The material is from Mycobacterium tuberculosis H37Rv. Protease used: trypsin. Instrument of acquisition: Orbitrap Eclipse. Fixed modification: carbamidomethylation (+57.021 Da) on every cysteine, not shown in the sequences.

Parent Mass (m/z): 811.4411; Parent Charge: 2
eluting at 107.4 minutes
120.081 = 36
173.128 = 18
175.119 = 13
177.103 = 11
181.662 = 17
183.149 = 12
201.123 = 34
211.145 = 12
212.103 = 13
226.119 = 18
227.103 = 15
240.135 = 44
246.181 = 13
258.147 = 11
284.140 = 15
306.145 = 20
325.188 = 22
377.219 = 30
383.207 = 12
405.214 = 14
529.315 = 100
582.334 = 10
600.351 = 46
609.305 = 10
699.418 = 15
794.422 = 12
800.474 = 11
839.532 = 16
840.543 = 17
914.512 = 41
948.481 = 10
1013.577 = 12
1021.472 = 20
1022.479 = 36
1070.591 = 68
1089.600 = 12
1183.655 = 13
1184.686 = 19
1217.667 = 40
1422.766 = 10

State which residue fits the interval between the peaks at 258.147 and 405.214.
Taking the difference yields 147.067, in agreement with phenylalanine (F), residue mass 147.068.

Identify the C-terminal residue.
K = lysine.

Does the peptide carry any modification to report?
None.

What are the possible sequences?
VTGFFGVNTVAPWVK (prob. 99%)

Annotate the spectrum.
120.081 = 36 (imm F)
173.128 = 18 (a2)
175.119 = 13 (?)
177.103 = 11 (?)
181.662 = 17 (?)
183.149 = 12 (?)
201.123 = 34 (b2)
211.145 = 12 (?)
212.103 = 13 (?)
226.119 = 18 (?)
227.103 = 15 (?)
240.135 = 44 (b3-H2O)
246.181 = 13 (y2)
258.147 = 11 (b3)
284.140 = 15 (int. PW)
306.145 = 20 (int. TGF)
325.188 = 22 (?)
377.219 = 30 (a4)
383.207 = 12 (int. PWV)
405.214 = 14 (b4)
529.315 = 100 (y4)
582.334 = 10 (?)
600.351 = 46 (y5)
609.305 = 10 (b6)
699.418 = 15 (y6)
794.422 = 12 (?)
800.474 = 11 (y7)
839.532 = 16 (?)
840.543 = 17 (?)
914.512 = 41 (y8)
948.481 = 10 (?)
1013.577 = 12 (y9)
1021.472 = 20 (?)
1022.479 = 36 (?)
1070.591 = 68 (y10)
1089.600 = 12 (?)
1183.655 = 13 (?)
1184.686 = 19 (?)
1217.667 = 40 (y11)
1422.766 = 10 (?)

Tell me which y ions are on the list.
y2, y4, y5, y6, y7, y8, y9, y10 and y11.

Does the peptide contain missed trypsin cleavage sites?
No missed cleavages.